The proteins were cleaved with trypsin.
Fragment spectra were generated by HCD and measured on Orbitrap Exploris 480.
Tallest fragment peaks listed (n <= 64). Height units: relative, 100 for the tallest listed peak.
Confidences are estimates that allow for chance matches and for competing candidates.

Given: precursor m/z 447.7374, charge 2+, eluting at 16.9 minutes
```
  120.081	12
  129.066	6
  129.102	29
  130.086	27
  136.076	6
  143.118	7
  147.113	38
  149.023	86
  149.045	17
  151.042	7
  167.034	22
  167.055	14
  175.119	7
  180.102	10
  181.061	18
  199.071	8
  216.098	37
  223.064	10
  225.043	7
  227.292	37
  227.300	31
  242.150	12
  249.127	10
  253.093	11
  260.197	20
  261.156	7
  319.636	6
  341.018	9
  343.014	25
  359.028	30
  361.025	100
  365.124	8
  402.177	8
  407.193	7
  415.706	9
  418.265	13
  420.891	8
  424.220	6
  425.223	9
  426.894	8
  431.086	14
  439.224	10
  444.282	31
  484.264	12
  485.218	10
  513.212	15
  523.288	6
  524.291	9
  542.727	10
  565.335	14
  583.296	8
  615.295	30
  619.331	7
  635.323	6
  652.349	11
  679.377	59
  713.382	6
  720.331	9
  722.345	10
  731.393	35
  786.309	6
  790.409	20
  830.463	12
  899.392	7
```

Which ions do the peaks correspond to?
147.113 (y1); 260.197 (y2); 418.265 (y4); 565.335 (y5); 679.377 (y6); 216.098 (b2); 129.102 (y1-H2O); 130.086 (y1-NH3); 790.409 (y7-NH3); 199.071 (b2-NH3); 439.224 (p-NH3²⁺); 120.081 (Imm-F)

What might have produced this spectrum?
SQNFSALK
Certainty: 99%
Other possibilities: none

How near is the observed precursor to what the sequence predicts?
The calculated m/z comes out at 447.7376, for an error of -0.5 ppm.

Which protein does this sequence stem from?
Carboxypeptidase M (CPM, P14384), residues 382 to 389.